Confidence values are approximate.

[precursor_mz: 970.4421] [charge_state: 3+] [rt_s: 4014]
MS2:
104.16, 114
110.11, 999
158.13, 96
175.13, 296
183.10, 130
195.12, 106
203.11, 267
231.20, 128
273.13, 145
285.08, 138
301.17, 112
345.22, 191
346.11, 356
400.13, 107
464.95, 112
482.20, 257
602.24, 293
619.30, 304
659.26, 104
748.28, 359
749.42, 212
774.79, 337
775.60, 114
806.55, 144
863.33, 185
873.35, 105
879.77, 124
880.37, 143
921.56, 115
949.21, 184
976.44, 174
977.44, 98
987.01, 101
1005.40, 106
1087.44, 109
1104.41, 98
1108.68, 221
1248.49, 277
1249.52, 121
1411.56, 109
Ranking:
- MVDFHGWMM(+15.99)PLHYGSQLDEHHAVR (prob. 50%)
- MVDFHGWM(+15.99)MPLHYGSQLDEHHAVR (prob. 45%)
Neutral mass: 2908.304 Da
Fragment annotation under the best match: imm H 110.11, y1-NH3 158.13, y1 175.13, a2 203.11, b2 231.20, y3 345.22, b3 346.11, y4 482.20, y5-NH3 or a5 602.24, y5 619.30, a6 659.26, y6 748.28, y6 isotope 749.42, y13^2+ 774.79, y20^3+ 806.55, y7 863.33, b7 873.35, y15^2+ 880.37, y8 976.44, y8 isotope 977.44, y9-NH3 1087.44, y9 1104.41, b10 or y11 1248.49, y12 1411.56

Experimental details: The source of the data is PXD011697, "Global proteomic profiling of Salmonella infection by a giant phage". Biological source: Salmonella phage SPN3US. Experimental condition: material: cells; medium: M9CA medium with glucose. The digesting enzyme was trypsin. These spectra were measured on Orbitrap Fusion Lumos. Fragments were measured at unit resolution, so match them within 0.5 m/z.